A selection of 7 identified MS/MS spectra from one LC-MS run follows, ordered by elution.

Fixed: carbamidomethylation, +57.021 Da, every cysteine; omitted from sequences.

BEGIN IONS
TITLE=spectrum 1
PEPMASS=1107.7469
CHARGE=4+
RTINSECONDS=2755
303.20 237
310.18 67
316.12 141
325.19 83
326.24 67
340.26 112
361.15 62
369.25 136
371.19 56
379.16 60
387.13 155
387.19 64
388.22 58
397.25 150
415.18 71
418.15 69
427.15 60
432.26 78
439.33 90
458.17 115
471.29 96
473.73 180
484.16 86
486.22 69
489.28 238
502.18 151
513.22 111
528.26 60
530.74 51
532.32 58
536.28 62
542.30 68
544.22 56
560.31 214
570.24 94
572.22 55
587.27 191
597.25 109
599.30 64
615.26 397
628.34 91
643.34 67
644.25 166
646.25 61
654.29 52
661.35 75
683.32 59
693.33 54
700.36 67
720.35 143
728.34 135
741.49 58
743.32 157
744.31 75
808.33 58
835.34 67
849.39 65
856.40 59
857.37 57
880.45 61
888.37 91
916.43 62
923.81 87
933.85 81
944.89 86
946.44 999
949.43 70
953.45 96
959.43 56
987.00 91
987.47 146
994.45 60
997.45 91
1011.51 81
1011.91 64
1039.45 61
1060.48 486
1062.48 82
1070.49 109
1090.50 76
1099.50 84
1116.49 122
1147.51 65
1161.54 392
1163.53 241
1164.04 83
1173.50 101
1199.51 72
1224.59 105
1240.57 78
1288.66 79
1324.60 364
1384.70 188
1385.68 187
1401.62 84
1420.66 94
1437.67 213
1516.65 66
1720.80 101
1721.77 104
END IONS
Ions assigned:
* 303.20 = y3
* 489.28 = y4
* 560.31 = y5
* 720.35 = y6
* 849.39 = y7
* 946.44 = y8
* 473.73 = y8(2+)
* 1060.48 = y9
* 530.74 = y9(2+)
* 1161.54 = y10
* 1324.60 = y11
* 1437.67 = y12
* 1147.51 = y30(3+)
* 316.12 = b3
* 502.18 = b5
* 615.26 = b6
* 728.34 = b7
* 888.37 = b8
* 1116.49 = b10
* 1173.50 = b11
* 654.29 = y11-17(2+)
* 1420.66 = y12-17
* 427.15 = b4-18
* 484.16 = b5-18
* 597.25 = b6-18
* 587.27 = a6
* 361.15 = int YTN-18
* 379.16 = int YTN
* 387.13 = int PEC
* 397.25 = int IPSV
* 415.18 = int DEGI
* 418.15 = int CAW
* 458.17 = int PECA
* 644.25 = int PECAW
* 661.35 = int PSVIYT
What it could be:
1. AEDEGILCVEGMCGGNVHIDYNCIPSVIYTNPECAWVGK with an M+1 precursor	fairly high, 90%
From protein: Dihydrolipoyl dehydrogenase (EmuJ_000870200, A0A068Y997)
Species: Echinococcus multilocularis
Residues the ladder does not order: A1-D3, E4-G5, M12-V27, V37-K39

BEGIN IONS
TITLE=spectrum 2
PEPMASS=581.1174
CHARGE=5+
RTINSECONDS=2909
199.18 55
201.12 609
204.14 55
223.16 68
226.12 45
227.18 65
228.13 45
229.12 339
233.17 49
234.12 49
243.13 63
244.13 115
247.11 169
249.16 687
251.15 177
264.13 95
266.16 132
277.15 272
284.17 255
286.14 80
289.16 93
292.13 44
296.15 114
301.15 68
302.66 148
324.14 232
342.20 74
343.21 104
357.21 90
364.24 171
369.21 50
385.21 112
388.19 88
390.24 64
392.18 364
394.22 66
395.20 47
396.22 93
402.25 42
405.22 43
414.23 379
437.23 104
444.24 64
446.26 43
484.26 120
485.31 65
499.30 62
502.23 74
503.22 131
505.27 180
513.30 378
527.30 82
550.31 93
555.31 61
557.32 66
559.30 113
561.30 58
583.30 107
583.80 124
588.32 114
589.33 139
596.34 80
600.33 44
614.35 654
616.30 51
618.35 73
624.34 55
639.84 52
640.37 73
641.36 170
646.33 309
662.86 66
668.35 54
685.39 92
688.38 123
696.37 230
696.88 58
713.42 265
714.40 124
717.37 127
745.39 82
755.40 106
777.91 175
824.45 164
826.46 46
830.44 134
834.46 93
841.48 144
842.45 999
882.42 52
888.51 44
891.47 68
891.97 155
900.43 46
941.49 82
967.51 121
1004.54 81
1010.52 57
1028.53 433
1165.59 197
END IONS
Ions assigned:
* 284.17 = y2
* 559.30 = y4
* 646.33 = y5
* 745.39 = y6
* 842.45 = y7
* 1028.53 = y8
* 1165.59 = y9
* 583.30 = y9(2+)
* 639.84 = y10(2+)
* 777.91 = y12(2+)
* 834.46 = y13(2+)
* 891.97 = y14(2+)
* 201.12 = b2
* 444.24 = b4
* 557.32 = b5
* 614.35 = b6
* 713.42 = b7
* 357.21 = b7(2+)
* 841.48 = b8
* 1004.54 = b9
* 266.16 = y2-18
* 394.22 = y3-18
* 395.20 = y3-17
* 1010.52 = y8-18
* 596.34 = b6-18
* 824.45 = b8-17
* 550.31 = b10-18(2+)
* 286.14 = int DLG
* 342.20 = int LDL
* 364.24 = int LIH
* 385.21 = int DLGV
* 390.24 = int LYL
* 392.18 = int YLD
* 405.22 = int QYL
* 414.23 = int KDLG
* 437.23 = int IHW
* 505.27 = int YLDL
* 583.80 = y9(2+) 13C
What it could be:
1. SIKDLGVQYLDLYLIHWPVSFQHK with an M+2 precursor	high, 99%
From protein: Aldo keto reductase family 1 member B4 (EmuJ_000156400, A0A087VZW9)
Species: Echinococcus multilocularis
Residues the ladder does not order: S1-I2, K3-D4, Y13-L14, F21-Q22, H23-K24

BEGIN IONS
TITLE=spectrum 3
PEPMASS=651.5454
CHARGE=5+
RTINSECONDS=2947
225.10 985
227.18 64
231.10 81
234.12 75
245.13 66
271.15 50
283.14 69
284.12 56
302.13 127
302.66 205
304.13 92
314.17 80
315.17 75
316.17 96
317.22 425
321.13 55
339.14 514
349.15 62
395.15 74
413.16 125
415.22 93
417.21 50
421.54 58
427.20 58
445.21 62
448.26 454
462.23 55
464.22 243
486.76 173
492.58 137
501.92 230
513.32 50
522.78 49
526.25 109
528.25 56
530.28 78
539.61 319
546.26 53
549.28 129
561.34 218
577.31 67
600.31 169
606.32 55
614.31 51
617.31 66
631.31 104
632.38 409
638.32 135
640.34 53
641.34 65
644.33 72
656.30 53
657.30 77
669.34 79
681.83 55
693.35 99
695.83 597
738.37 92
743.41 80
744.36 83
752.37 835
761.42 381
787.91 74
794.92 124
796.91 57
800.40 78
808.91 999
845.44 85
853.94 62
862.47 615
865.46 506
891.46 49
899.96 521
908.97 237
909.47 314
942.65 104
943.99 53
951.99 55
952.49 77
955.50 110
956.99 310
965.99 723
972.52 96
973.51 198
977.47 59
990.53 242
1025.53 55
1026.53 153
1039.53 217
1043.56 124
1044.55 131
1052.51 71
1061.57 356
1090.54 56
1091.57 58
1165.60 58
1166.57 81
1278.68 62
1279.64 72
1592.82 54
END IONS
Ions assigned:
* 317.22 = y3
* 448.26 = y4
* 561.34 = y5
* 632.38 = y6
* 761.42 = y7
* 862.47 = y8
* 990.53 = y9
* 1061.57 = y10
* 225.10 = b2
* 339.14 = b3
* 549.28 = b5
* 631.31 = b11(2+)
* 695.83 = b12(2+)
* 464.22 = b12(3+)
* 752.37 = b13(2+)
* 501.92 = b13(3+)
* 808.91 = b14(2+)
* 539.61 = b14(3+)
* 865.46 = b15(2+)
* 577.31 = b15(3+)
* 908.97 = b16(2+)
* 606.32 = b16(3+)
* 965.99 = b17(2+)
* 644.33 = b17(3+)
* 1039.53 = b18(2+)
* 693.35 = b18(3+)
* 743.41 = y7-18
* 845.44 = y8-17
* 972.52 = y9-18
* 973.51 = y9-17
* 486.76 = y9-18(2+)
* 1043.56 = y10-18
* 522.78 = y10-17(2+)
* 1279.64 = y23-17(2+)
* 321.13 = b3-18
* 800.40 = b14-17(2+)
* 899.96 = b16-18(2+)
* 956.99 = b17-18(2+)
* 227.18 = int IL
* 231.10 = int TE
* 245.13 = int LM
* 284.12 = int TEA-18
* 302.13 = int TEA
* 314.17 = int EAL
* 315.17 = int LSN
* 316.17 = int ALM
* 349.15 = int SNF
* 415.22 = int TEAL
* 445.21 = int EALM
* 462.23 = int LSNF
* 909.47 = b16(2+) 13C
What it could be:
1. SHNPIKNGEFHEILLSNFLAQTEALMLGK with an M+2 precursor	high, 99%
From protein: Glucose-6-phosphate isomerase (PGI, A7LKP5)
Species: Echinococcus multilocularis
Residues the ladder does not order: S1-H2, P4-I5, K6-H11, L27-K29

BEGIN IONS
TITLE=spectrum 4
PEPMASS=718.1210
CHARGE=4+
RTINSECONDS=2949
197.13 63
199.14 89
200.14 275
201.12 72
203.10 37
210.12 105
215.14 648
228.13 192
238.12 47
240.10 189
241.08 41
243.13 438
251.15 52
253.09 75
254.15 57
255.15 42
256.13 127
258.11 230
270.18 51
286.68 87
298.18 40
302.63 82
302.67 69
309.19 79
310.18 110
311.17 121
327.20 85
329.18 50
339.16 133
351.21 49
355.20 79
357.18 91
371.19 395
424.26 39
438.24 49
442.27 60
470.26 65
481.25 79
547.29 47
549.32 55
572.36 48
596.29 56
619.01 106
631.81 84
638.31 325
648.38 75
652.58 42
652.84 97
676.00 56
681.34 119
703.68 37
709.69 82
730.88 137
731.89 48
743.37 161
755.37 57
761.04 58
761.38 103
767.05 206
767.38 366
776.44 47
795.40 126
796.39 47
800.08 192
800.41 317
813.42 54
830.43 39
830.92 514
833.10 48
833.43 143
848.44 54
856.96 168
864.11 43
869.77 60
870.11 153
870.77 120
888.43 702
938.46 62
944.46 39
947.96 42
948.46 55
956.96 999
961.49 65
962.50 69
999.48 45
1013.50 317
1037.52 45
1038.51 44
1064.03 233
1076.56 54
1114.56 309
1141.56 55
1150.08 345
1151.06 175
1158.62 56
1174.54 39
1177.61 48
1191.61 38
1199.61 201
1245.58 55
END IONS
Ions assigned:
* 572.36 = y4
* 286.68 = y4(2+)
* 351.21 = y5(2+)
* 961.49 = y7
* 481.25 = y7(2+)
* 596.29 = y9(2+)
* 631.81 = y10(2+)
* 681.34 = y11(2+)
* 730.88 = y12(2+)
* 795.40 = y13(2+)
* 830.92 = y14(2+)
* 888.43 = y15(2+)
* 956.96 = y16(2+)
* 638.31 = y16(3+)
* 1013.50 = y17(2+)
* 676.00 = y17(3+)
* 1064.03 = y18(2+)
* 709.69 = y18(3+)
* 1114.56 = y19(2+)
* 743.37 = y19(3+)
* 1150.08 = y20(2+)
* 767.05 = y20(3+)
* 1199.61 = y21(2+)
* 800.08 = y21(3+)
* 833.10 = y22(3+)
* 243.13 = b2
* 371.19 = b3
* 470.26 = b4
* 813.42 = y6-17
* 944.46 = y7-17
* 1174.54 = y9-17
* 1245.58 = y10-17
* 947.96 = y16-18(2+)
* 948.46 = y16-17(2+)
* 1141.56 = y20-17(2+)
* 830.43 = b16-17(2+)
* 215.14 = a2
* 442.27 = a4
* 199.14 = int VV
* 200.14 = int QV-28
* 203.10 = int TT
* 228.13 = int QV
* 240.10 = int EQ-18
* 251.15 = int LH
* 253.09 = int HD
* 258.11 = int EQ
* 270.18 = int VVA
* 327.20 = int QVV
* 339.16 = int EQV-18
* 357.18 = int EQV
* 767.38 = y20(3+) 13C
* 800.41 = y21(3+) 13C
* 962.50 = y7 13C
What it could be:
1. IEQVVATTLHDAEVVATEMEELRQR with an M+2 precursor	high, 99%
From protein: Expressed protein (EmuJ_000990300, A0A068YFT6)
Species: Echinococcus multilocularis
Residues the ladder does not order: I1-E2, T17-E18, M19-E20, L22-R25

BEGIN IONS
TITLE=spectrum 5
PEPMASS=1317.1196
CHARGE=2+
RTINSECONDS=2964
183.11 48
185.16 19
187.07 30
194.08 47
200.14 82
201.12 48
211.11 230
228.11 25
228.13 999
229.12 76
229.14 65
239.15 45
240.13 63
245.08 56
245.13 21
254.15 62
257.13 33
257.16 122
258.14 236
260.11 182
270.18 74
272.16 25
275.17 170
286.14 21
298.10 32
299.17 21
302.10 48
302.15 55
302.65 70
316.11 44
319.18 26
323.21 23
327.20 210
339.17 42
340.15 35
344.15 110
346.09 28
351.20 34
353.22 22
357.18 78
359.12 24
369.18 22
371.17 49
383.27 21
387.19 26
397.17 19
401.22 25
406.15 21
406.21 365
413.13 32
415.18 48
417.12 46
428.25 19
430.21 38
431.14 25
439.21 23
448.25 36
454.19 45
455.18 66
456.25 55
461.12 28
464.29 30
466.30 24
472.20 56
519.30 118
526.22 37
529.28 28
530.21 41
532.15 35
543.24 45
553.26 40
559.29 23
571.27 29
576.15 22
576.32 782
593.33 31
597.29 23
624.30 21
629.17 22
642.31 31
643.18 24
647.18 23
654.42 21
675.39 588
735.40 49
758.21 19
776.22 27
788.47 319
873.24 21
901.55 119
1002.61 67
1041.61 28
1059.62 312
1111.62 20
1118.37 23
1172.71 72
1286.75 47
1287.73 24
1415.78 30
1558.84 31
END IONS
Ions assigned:
* 275.17 = y2
* 406.21 = y3
* 519.30 = y4
* 576.32 = y5
* 675.39 = y6
* 788.47 = y7
* 901.55 = y8
* 1002.61 = y9
* 1059.62 = y10
* 1172.71 = y11
* 1286.75 = y12
* 228.13 = b2
* 327.20 = b3
* 456.25 = b4
* 571.27 = b5
* 642.31 = b6
* 257.16 = y2-18
* 258.14 = y2-17
* 559.29 = y5-17
* 1041.61 = y10-18
* 211.11 = b2-17
* 439.21 = b4-17
* 553.26 = b5-18
* 624.30 = b6-18
* 200.14 = a2
* 428.25 = a4
* 187.07 = int DA
* 245.08 = int ED
* 245.13 = int LM
* 254.15 = int LGT-18
* 260.11 = int MQ
* 270.18 = int IVG
* 272.16 = int LGT
* 298.10 = int EDA-18
* 302.10 = int DAD
* 302.15 = int GLM
* 316.11 = int EDA
* 339.17 = int QVE-18
* 344.15 = int VED
* 346.09 = int DDD
* 357.18 = int QVE
* 359.12 = int DEN
* 383.27 = int LIVG
* 401.22 = int VGLM
* 417.12 = int DADD
* 430.21 = int GLMQ
* 431.14 = int EDAD
* 461.12 = int DDDD
* 472.20 = int QVED
What it could be:
1. VQVEDADDDDDENLGTLIVGLMQK with an M+1 precursor	high, 99%
From protein: Calpain A (EmuJ_000911200, A0A068Y9K5)
Species: Echinococcus multilocularis
Residues the ladder does not order: V1-Q2, D7-E12, Q23-K24

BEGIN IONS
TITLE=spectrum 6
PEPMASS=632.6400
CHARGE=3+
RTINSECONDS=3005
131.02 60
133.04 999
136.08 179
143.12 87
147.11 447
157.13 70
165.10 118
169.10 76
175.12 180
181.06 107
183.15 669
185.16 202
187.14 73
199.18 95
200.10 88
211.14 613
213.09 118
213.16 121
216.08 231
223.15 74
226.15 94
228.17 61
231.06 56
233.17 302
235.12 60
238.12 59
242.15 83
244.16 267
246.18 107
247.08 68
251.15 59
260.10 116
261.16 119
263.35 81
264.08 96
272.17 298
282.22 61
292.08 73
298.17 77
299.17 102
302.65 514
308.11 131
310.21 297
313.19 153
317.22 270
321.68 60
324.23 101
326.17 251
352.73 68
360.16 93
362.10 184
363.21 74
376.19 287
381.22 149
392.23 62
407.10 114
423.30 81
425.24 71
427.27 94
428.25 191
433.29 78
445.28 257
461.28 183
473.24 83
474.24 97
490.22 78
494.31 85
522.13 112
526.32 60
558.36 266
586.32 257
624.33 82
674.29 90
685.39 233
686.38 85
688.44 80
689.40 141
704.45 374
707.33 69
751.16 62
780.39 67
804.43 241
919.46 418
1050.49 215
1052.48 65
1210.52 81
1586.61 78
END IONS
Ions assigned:
* 147.11 = y1
* 246.18 = y2
* 317.22 = y3
* 445.28 = y4
* 558.36 = y5
* 689.40 = y6
* 804.43 = y7
* 919.46 = y8
* 1050.49 = y9
* 1210.52 = y10
* 261.16 = b2
* 376.19 = b3
* 473.24 = b4
* 586.32 = b5
* 685.39 = b6
* 228.17 = y2-18
* 427.27 = y4-18
* 428.25 = y4-17
* 233.17 = a2
* 299.17 = int QAV
* 310.21 = int PIV
* 313.19 = int IQA
* 326.17 = int DPI
* 360.16 = int DMI
* 362.10 = int MDD
* 407.10 = int CMD
* 522.13 = int CMDD
* 133.04 = Imm-C(cam)
What it could be:
1. LFDPIVCMDDMIQAVK with an M+1 precursor	high, 99%
From protein: vesicle-fusing ATPase (EmuJ_000486200, A0A068XZF4)
Species: Echinococcus multilocularis
Residues the ladder does not order: L1-F2

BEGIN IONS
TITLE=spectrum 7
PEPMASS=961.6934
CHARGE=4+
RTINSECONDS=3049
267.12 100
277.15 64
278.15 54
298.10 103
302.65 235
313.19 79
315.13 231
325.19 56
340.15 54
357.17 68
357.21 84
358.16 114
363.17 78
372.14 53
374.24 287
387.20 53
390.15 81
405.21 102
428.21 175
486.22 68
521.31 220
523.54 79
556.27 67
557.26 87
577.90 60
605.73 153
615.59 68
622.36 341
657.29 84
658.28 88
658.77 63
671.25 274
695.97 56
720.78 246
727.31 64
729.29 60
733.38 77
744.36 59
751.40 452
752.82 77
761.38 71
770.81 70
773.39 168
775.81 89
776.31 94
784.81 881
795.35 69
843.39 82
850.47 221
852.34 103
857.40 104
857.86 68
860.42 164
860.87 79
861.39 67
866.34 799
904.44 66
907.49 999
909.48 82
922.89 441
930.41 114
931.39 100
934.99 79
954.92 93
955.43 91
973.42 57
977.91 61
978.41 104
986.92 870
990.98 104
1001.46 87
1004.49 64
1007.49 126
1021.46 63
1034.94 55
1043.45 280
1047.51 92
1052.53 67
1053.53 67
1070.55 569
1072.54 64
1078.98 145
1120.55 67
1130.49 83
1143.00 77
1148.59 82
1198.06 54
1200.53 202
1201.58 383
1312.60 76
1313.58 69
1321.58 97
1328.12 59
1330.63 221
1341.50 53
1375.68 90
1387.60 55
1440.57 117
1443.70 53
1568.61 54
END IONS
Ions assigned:
* 374.24 = y3
* 521.31 = y4
* 622.36 = y5
* 751.40 = y6
* 850.47 = y7
* 907.49 = y8
* 1070.55 = y9
* 1201.58 = y10
* 1330.63 = y11
* 1443.70 = y12
* 390.15 = b3
* 605.73 = b10(2+)
* 1341.50 = b11
* 671.25 = b11(2+)
* 1440.57 = b12
* 720.78 = b12(2+)
* 1568.61 = b13
* 784.81 = b13(2+)
* 523.54 = b13(3+)
* 866.34 = b14(2+)
* 577.90 = b14(3+)
* 922.89 = b15(2+)
* 615.59 = b15(3+)
* 986.92 = b16(2+)
* 658.28 = b16(3+)
* 1043.45 = b17(2+)
* 695.97 = b17(3+)
* 1078.98 = b18(2+)
* 1143.00 = b19(2+)
* 1200.53 = b20(2+)
* 1321.58 = b22(2+)
* 357.21 = y3-17
* 733.38 = y6-18
* 1052.53 = y9-18
* 1053.53 = y9-17
* 1312.60 = y11-18
* 990.98 = y17-18(2+)
* 372.14 = b3-18
* 775.81 = b13-18(2+)
* 776.31 = b13-17(2+)
* 977.91 = b16-18(2+)
* 978.41 = b16-17(2+)
* 1034.94 = b17-17(2+)
* 277.15 = int YL
* 313.19 = int QIA
* 315.13 = int AQD
* 340.15 = int DLE-18
* 357.17 = int QDL
* 358.16 = int DLE
* 363.17 = int TFN
* 405.21 = int QYL
* 428.21 = int IAQD
* 486.22 = int QDLE
What it could be:
1. DHHDM(ox)SREDAMVQYLQIAQDLEMYGVETFNIK with an M+1 precursor	fairly high, 95%
From protein: Antigen II/3 (elp, Q05768)
Species: Echinococcus multilocularis
Residues the ladder does not order: D1-H3, D4-A10, N30-K32

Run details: Material from Echinococcus multilocularis was analysed. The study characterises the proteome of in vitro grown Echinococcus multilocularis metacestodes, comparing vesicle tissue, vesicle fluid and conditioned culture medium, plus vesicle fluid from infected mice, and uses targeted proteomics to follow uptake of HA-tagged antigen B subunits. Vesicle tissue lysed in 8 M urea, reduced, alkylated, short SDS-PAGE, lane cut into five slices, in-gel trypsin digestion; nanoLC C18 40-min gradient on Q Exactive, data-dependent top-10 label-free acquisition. Sample conditions: material: metacestode vesicle tissue; method: nanoLC C18, Q Exactive, data-dependent label-free. For digestion, trypsin was used. Fragmented by HCD.